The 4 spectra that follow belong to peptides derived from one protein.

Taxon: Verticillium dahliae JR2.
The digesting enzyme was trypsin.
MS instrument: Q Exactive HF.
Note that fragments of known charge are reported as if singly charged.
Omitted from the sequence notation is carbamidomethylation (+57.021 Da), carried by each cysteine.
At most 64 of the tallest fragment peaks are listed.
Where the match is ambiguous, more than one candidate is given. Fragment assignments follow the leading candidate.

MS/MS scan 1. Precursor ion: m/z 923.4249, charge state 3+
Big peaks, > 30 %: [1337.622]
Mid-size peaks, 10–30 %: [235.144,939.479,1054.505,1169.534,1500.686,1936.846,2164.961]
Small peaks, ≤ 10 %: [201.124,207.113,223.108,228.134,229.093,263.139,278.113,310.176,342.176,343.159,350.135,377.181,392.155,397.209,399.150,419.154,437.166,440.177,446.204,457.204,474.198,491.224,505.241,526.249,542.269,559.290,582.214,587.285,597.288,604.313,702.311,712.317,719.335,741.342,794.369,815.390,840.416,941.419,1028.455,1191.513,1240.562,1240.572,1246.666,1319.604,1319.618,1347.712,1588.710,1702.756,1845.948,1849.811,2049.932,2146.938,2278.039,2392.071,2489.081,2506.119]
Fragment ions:
1337.622 → y12
1169.534 → y10
1936.846 → y17
235.144 → a2
2164.961 → y19
1054.505 → y9
1500.686 → y13
939.479 → y8
2049.932 → y18
263.139 → b2
712.317 → y6
1702.756 → y15
278.113 → int. YN
229.093 → int. NN
1849.811 → y16
597.288 → y5
1240.572 → y11
840.416 → y7
350.135 → int. SFD
2506.119 → y22
457.204 → int. NNLD
397.209 → y3
604.313 → b5
491.224 → b4
2278.039 → y20
2392.071 → y21
342.176 → int. NNL
392.155 → int. YNN
377.181 → b3
201.124 → int. IS
719.335 → b6
587.285 → b5-NH3
310.176 → y2
474.198 → b4-NH3
702.311 → b6-NH3
437.166 → int. SFDS
1319.618 → y12-H2O
505.241 → int. YNNL
228.134 → int. NL
794.369 → y14++
399.150 → int. PAN[Deamidated]D
2489.081 → y22-NH3
343.159 → int. NLD
2146.938 → y19-H2O
526.249 → y4
815.390 → b7-NH3
Top hit: VYNNLDISFDSYPAN[Deamidated]DVKDAESYK, probability 99%

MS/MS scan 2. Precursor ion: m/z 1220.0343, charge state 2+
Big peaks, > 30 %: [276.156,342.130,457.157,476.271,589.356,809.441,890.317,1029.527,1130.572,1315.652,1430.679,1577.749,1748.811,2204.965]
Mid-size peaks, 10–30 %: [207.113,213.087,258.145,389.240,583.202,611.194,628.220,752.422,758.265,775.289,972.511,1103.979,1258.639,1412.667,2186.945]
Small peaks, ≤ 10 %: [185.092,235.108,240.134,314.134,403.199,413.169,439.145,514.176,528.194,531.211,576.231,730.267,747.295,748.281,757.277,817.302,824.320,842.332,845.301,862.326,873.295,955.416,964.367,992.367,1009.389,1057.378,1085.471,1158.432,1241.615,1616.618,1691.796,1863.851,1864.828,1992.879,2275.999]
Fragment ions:
1430.679 → y13
476.271 → y4
1315.652 → y12
457.157 → int. PDED
2204.965 → y20
809.441 → y7
1029.527 → y9
1577.749 → y14
342.130 → int. PDE
1130.572 → y10
589.356 → y5
276.156 → y2
1748.811 → y16
258.145 → y2-H2O
213.087 → int. PD
2186.945 → y20-H2O
628.220 → int. PDEDGN
389.240 → y3
752.422 → y6
972.511 → y8
1412.667 → y13-H2O
207.113 → a2
1258.639 → y11
514.176 → int. PDEDG
845.301 → b8-NH3
235.108 → b2
1241.615 → y11-NH3
1863.851 → y17
1009.389 → b9
992.367 → b9-NH3
1691.796 → y15
2275.999 → y21
730.267 → b7-H2O
862.326 → b8
413.169 → int. APDE
576.231 → b5
185.092 → int. PD-CO
1992.879 → y18
748.281 → b7
Top hit: YAPDEDGNFN[Deamidated]GQTGYGYISIEK, probability 99%

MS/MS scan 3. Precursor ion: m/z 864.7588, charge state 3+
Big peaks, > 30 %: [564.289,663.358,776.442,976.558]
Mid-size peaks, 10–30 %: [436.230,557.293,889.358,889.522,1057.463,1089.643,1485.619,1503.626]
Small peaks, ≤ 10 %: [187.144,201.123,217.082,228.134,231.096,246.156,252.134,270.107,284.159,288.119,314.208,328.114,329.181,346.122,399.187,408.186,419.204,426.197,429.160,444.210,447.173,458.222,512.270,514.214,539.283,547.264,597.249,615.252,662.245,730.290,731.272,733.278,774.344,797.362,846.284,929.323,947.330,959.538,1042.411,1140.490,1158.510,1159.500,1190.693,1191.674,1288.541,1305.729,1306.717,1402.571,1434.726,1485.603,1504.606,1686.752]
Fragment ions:
976.558 → y8
663.358 → y5
776.442 → y6
564.289 → y4
889.522 → y7
436.230 → y3
557.293 → b6
1089.643 → y9
1057.463 → b11
1503.626 → b15
1485.619 → b15-H2O
514.214 → int. PATED
539.283 → b6-H2O
419.204 → y3-NH3
246.156 → y2
228.134 → b3
1402.571 → b14
774.344 → b8
426.197 → b5-H2O
329.181 → b4
444.210 → b5
288.119 → int. ATD
346.122 → int. TED
217.082 → int. TD
201.123 → int. IS
231.096 → int. TE
1158.510 → b12
314.208 → int. ISL
959.538 → y8-NH3
1140.490 → b12-H2O
1190.693 → y10
328.114 → int. TED-H2O
270.107 → int. ATD-H2O
447.173 → int. TEDT
547.264 → y4-NH3
399.187 → int. PATE
Top hit: GVATDLGCDPATEDTISLIVQW[Trp->Kynurenin]AR, probability 90%

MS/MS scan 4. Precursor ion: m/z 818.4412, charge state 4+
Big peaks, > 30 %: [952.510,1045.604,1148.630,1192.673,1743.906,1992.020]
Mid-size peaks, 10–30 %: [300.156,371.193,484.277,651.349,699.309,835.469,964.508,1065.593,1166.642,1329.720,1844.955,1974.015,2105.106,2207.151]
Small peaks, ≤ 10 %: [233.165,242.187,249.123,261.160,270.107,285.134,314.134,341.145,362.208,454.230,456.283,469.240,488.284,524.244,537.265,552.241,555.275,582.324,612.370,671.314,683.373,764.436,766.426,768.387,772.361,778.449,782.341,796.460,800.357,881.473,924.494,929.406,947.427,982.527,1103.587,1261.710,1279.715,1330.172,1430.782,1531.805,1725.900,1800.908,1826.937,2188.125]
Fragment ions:
1045.604 → y9
1743.906 → y15
1992.020 → y17
1148.630 → b12-H2O
1192.673 → y10
952.510 → b10
1844.955 → y16
1166.642 → b12
371.193 → b4
1329.720 → y11
1974.015 → y17-H2O
1065.593 → b11
300.156 → b3
2105.106 → y18
699.309 → int. PDTTHF
835.469 → y7
484.277 → b5
651.349 → y5
881.473 → b9
552.241 → int. PDTTH
454.230 → int. PGDAI
1103.587 → y19++
764.436 → y6
1430.782 → y12
488.284 → y4
285.134 → int. HF
341.145 → int. PGDA
1725.900 → y15-H2O
2188.125 → y19-H2O
1826.937 → y16-H2O
249.123 → int. FT
612.370 → b6
555.275 → int. PGDAIT
362.208 → int. TIF
456.283 → a5
1279.715 → b13
314.134 → int. TPD
233.165 → int. IF-CO
270.107 → int. PGD
242.187 → int. LK
261.160 → int. IF
1261.710 → b13-H2O
Top hit: AIDALKPGDAITIFTPDTTHFPIALYAIER, probability 99%

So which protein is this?
Gfo/Idh/MocA-like oxidoreductase N-terminal domain-containing protein (BJF96_g6071, A0A2J8C1F0).

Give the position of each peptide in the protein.
VYNNLDISFDSYPANDVKDAESYK (74-97), AIDALKPGDAITIFTPDTTHFPIALYAIER (99-128), GVATDLGCDPATEDTISLIVQWAR (244-267), YAPDEDGNFNGQTGYGYISIEK (335-356).

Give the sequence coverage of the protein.
100 of the 417 residues, or 24%.